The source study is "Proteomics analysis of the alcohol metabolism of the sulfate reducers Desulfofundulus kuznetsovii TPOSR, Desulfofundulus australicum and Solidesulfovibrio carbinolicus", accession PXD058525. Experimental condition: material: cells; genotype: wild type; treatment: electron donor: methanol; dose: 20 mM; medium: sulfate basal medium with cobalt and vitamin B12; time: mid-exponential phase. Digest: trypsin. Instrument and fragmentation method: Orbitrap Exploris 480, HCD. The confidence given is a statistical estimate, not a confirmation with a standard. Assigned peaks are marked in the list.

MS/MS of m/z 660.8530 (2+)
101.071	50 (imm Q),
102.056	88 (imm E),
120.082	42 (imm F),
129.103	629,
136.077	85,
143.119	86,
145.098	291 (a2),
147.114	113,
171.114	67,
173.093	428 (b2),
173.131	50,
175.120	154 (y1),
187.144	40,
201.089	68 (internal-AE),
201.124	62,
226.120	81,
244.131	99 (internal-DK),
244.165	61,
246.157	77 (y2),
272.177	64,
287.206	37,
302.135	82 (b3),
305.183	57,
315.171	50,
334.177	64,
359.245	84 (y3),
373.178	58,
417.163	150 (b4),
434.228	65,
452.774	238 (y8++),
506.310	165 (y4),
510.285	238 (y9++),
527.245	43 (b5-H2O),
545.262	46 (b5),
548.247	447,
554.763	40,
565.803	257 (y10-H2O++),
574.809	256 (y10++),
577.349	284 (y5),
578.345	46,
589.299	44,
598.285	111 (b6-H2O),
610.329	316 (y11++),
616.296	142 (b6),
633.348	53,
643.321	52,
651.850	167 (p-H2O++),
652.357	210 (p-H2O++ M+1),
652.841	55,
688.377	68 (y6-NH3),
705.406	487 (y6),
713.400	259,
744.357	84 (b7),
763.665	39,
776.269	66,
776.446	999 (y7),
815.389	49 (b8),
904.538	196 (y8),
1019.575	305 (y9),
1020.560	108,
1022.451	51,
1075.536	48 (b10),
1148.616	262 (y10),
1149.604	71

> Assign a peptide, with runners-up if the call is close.
TAEDKAQAFLAR
Estimated probability: 99%

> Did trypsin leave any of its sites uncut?
After K5; 1 in total.

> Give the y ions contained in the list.
y1, y2, y3, y4, y5, y6, y7, y8, y9, y10 and y11.

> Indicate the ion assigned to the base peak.
Ion: y7. m/z: 776.446. Corresponds to the last 7 residues (AQAFLAR), charge 1+.

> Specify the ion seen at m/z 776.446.
m/z 776.446 is identified as y7, representing the last 7 residues (AQAFLAR), charge 1+.